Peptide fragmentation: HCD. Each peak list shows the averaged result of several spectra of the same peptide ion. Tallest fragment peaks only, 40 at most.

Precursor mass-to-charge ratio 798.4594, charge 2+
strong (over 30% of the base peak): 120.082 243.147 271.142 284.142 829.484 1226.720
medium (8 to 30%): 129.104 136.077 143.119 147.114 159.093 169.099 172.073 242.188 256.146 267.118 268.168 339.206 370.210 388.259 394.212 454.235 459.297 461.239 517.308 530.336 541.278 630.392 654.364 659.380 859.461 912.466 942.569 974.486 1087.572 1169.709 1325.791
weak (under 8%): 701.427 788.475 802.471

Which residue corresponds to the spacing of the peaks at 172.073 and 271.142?
For a gap of 99.069, the match is valine (V), with residue mass 99.068.

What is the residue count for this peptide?
The peptide has 18 residues.

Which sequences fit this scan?
[+43.0058]-GAVVGGGLLGLEAAGALK
Reliability: 0.99

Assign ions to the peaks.
147.11	y1
388.26	y4
459.30	y5
530.34	y6
659.38	y7
829.48	y9
942.57	y10
1169.71	y13
1226.72	y14
1325.79	y15
172.07	b2
271.14	b3
370.21	b4
541.28	b7
654.36	b8
129.10	y1-H2O
242.19	y2-H2O
243.15	a3

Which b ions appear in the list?
b2, b3, b4, b7 and b8.